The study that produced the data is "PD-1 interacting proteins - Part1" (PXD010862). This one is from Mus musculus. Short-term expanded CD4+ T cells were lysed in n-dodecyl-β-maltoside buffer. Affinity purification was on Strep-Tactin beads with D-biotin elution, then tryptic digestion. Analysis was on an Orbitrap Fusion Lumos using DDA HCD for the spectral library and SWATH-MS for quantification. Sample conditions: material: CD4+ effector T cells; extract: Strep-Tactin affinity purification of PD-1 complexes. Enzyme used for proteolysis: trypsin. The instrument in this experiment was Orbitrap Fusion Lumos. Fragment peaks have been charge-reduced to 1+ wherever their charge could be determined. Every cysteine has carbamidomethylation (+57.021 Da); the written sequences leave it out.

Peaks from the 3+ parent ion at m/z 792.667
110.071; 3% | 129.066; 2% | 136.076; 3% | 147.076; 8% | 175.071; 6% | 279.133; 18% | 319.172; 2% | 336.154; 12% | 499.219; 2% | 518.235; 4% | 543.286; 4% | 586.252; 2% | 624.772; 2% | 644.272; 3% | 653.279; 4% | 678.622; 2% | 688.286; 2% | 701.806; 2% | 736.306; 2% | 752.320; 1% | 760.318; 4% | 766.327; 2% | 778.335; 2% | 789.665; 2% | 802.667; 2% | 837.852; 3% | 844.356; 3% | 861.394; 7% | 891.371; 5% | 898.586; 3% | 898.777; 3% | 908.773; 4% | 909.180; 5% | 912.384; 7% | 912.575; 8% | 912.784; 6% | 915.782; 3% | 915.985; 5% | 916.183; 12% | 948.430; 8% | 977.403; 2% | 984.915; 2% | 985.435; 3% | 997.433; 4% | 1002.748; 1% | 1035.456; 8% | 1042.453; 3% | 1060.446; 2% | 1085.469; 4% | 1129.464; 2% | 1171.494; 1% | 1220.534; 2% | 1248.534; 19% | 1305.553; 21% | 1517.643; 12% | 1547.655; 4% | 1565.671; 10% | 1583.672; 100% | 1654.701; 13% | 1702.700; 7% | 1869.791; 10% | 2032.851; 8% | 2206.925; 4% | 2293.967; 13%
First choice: GRHGSGSGQSSSYGPYGSGSGWSSS
How sure: tentative, 60%
Measured neutral mass: 2374.979 Da
What each peak is: 1085.469 b12+ | 1248.534 b13+ | 624.772 b13++ | 1305.553 b14+ | 653.279 b14++ | 701.806 b15++ | 1565.671 b16+ | 175.071 y2-H2O+ | 644.272 b14-H2O++ | 1547.655 b16-H2O+ | 1220.534 a13+ | 110.071 Imm-H | 136.076 Imm-Y